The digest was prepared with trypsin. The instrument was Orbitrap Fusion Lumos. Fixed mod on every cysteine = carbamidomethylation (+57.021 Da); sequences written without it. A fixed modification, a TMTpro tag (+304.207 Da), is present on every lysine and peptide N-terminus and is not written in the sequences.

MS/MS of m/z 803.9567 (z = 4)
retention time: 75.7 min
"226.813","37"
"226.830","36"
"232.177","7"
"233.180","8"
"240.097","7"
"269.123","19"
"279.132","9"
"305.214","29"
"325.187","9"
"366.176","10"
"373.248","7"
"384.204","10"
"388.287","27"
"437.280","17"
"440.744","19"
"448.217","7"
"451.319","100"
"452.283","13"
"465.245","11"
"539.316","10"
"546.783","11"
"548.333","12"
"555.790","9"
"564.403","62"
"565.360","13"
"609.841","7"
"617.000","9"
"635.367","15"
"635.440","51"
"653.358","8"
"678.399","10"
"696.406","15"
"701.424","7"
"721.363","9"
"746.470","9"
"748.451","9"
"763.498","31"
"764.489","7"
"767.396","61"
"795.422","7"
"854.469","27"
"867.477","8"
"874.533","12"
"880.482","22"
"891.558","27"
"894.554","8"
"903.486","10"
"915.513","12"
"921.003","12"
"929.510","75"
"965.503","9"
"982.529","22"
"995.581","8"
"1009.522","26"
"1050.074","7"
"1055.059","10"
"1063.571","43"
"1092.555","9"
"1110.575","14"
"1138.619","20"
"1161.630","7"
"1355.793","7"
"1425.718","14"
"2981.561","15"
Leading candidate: FSGGNLETLSDKPGNPVQQALK
Estimated confidence: almost certain
Modifications: only the fixed ones; Calculated mass: 3211.8023 Da; Mass error: -1.4 ppm; Matched intensity: 65%; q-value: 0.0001
What each peak is: 269.123 PGN internal, 305.214 tag ion, 325.187 PVQ internal, 366.176 PGNP internal, 451.319 y_1, 452.283 b_1, 465.245 PGNPV internal, 539.316 b_2, 548.333 DK internal, 564.403 y_2, 635.367 SDK internal, 635.440 y_3, 653.358 b_4, 678.399 y_10(2+), 701.424 KPGN internal, 746.470 y_4-17, 748.451 LSDK internal, 763.498 y_4, 767.396 b_5, 874.533 y_5-17, 880.482 b_6, 891.558 y_5, 894.554 y_11(2+), 921.003 b_12-17(2+), 929.510 b_12(2+), 995.581 y_13(2+), 1009.522 b_7, 1055.059 b_15-17(2+), 1063.571 b_15(2+), 1092.555 b_8-18, 1110.575 b_8, 1161.630 b_17(2+), 1355.793 y_10, 1425.718 b_11